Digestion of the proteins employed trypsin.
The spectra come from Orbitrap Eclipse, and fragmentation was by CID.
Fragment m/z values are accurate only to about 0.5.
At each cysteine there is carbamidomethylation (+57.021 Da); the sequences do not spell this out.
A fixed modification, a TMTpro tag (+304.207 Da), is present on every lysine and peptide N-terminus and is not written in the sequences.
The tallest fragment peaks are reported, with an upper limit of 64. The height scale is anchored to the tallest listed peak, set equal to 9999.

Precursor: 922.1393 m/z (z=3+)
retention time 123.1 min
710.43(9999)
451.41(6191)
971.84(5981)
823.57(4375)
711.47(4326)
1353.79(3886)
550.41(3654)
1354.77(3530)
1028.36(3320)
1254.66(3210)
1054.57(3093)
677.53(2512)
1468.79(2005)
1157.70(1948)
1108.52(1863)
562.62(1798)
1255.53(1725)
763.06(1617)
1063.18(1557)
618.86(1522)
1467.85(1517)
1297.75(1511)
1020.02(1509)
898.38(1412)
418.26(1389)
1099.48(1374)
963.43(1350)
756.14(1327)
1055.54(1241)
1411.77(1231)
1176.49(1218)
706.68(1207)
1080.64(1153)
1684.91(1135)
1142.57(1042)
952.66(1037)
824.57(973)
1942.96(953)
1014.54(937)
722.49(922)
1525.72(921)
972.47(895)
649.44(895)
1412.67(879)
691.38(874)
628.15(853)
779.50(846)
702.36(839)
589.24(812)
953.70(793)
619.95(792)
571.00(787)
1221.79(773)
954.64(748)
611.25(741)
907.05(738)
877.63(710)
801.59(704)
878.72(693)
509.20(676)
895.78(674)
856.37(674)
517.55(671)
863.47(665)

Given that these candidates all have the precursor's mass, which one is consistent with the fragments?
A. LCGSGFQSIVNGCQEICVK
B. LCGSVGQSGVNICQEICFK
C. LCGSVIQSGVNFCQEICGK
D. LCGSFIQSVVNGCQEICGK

LCGSGFQSIVNGCQEICVK, option A.

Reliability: 0.99
Peak labels: 418.26 = b1, 451.41 = y1, 550.41 = y2, 618.86 = b9-18^2, 628.15 = b9^2, 649.44 = y8^2, 677.53 = b10^2, 706.68 = y9^2, 710.43 = y3, 711.47 = y3 M+1, 722.49 = b4, 756.14 = y10^2, 763.06 = b12^2, 779.50 = b5, 823.57 = y4, 824.57 = y4 M+1, 856.37 = y12^2, 907.05 = b14^2, 952.66 = y5, 953.70 = y5 M+1, 971.84 = b15^2, 1028.36 = b16^2, 1054.57 = b7, 1055.54 = b7 M+1, 1080.64 = y6, 1157.70 = b18^2, 1254.66 = b9, 1255.53 = b9 M+1, 1297.75 = y8, 1353.79 = b10, 1354.77 = b10 M+1, 1411.77 = y9, 1412.67 = y9 M+1, 1467.85 = b11, 1684.91 = b13